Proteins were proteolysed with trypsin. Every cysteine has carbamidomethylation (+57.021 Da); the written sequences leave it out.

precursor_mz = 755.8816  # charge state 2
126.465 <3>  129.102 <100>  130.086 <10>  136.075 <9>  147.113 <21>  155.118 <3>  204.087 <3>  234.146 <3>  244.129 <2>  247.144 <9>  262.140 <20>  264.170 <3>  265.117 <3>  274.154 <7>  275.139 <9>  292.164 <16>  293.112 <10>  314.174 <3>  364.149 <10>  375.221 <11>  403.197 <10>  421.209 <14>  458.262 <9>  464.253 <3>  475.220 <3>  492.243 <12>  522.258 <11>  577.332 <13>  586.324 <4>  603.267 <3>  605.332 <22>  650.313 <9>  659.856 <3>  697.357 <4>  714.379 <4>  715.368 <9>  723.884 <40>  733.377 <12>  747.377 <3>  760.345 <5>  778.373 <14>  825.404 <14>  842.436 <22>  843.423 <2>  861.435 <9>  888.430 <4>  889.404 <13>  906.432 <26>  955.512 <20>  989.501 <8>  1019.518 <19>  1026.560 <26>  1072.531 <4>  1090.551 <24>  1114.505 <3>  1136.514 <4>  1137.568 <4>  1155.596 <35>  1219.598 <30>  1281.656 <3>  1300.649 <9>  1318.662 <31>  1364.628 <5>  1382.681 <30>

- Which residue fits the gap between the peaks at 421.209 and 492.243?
  The spacing of 71.034 matches alanine (A), whose residue mass is 71.037.

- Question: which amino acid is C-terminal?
  The residue is lysine (K).

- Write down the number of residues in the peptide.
  The peptide has 12 residues.

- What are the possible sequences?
  KYEAIQQQM(ox)LDK (confidence 99%)

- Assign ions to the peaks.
  129.102 [y1-H2O], 130.086 [y1-NH3], 136.075 [imm Y], 147.113 [y1], 244.129 [y2-H2O], 262.140 [y2], 264.170 [a2], 265.117 [internal YE-CO], 274.154 [b2-H2O], 275.139 [b2-NH3], 292.164 [b2], 293.112 [internal YE], 364.149 [internal YEA], 375.221 [y3], 403.197 [b3-H2O], 421.209 [b3], 458.262 [y4-CH4SO], 475.220 [b4-NH3], 492.243 [b4], 522.258 [y4], 577.332 [a5], 605.332 [b5], 650.313 [y5], 714.379 [y6-CH4SO], 715.368 [b6-H2O], 723.884 [parent-CH4SO^2+], 733.377 [b6], 747.377 [parent-NH3^2+], 778.373 [y6], 842.436 [y7-CH4SO], 843.423 [b7-H2O], 861.435 [b7], 888.430 [y7-H2O], 889.404 [y7-NH3], 906.432 [y7], 955.512 [y8-CH4SO], 989.501 [b8], 1019.518 [y8], 1026.560 [y9-CH4SO], 1072.531 [y9-H2O], 1090.551 [y9], 1155.596 [y10-CH4SO], 1219.598 [y10], 1300.649 [b11-CH4SO], 1318.662 [y11-CH4SO], 1364.628 [b11], 1382.681 [y11]